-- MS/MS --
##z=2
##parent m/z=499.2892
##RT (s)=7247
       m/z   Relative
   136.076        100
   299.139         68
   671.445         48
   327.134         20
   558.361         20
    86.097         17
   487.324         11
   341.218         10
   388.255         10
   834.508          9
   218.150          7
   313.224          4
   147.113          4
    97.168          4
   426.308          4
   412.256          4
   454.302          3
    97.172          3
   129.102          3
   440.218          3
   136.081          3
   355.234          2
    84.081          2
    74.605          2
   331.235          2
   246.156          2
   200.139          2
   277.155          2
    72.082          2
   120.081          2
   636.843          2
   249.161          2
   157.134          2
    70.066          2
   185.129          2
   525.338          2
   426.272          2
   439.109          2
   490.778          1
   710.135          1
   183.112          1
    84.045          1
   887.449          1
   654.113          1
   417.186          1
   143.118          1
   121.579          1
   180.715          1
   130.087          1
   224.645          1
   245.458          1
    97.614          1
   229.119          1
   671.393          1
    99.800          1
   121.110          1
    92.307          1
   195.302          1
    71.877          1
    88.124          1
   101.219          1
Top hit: YYLAVGIAK
Confidence: secure, 99%
Modified residues: none; Precursor error: -0.6 ppm; Protein: Splicing factor 3B subunit 3 (Sf3b3, Q9W0M7)
Peak identities:
mz,ion
72.082,imm V
84.081,imm K-NH3
86.097,imm L/I
129.102,y(1)-H2O
130.087,y(1)-NH3
136.076,imm Y
147.113,y(1)
157.134,int(LA-CO)
185.129,int(LA)
200.139,y(2)-H2O
218.150,y(2)
249.161,int(YL-CO)
277.155,int(YL)
299.139,a(2)
313.224,y(3)-H2O
327.134,b(2)
331.235,y(3)
341.218,int(LAVG)
388.255,y(4)
440.218,b(3)
487.324,y(5)
490.778,p-NH3^2
558.361,y(6)
671.445,y(7)
834.508,y(8)

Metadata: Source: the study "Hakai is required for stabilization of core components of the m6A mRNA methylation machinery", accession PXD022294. This sample is of Drosophila melanogaster origin. Sample conditions: strain: S2R+; material: cells; genotype: control knockdown (lacZ dsRNA). Enzyme: trypsin. Fragmentation was carried out by HCD, with Q Exactive Plus as the instrument.